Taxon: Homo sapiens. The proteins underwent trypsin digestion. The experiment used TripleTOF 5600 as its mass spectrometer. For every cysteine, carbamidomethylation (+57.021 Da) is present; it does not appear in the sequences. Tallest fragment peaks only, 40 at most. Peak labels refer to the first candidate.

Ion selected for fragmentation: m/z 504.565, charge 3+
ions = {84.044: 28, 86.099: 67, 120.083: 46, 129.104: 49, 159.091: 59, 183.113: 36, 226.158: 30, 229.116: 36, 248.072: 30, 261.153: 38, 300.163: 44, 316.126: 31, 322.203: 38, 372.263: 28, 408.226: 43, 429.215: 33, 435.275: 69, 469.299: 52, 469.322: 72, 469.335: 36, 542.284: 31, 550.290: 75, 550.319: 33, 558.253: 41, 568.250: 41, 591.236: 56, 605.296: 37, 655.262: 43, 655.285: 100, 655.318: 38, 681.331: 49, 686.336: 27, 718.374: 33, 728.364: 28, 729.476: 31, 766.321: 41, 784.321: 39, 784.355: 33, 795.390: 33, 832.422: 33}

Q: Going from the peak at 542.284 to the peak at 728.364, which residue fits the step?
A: Between the peaks lies a gap of 186.080, matching tryptophan (W), for which the residue mass is 186.079.

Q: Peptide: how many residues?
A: It has 12 residues.

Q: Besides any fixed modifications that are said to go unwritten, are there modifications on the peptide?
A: No, none to report.

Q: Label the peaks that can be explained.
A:
  261.153 y2
  408.226 y3
  568.250 y4
  655.285 y5
  784.321 y6
  229.116 b2
  542.284 b5
  728.364 b6
  766.321 y6-H2O
  558.253 int LEWE
  84.044 immonium E-H2O
  86.099 immonium L/I
  120.083 immonium F
  159.091 immonium W

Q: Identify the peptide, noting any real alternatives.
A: LDALEWESCFNK
Confidence in the match: confident
Other candidates: none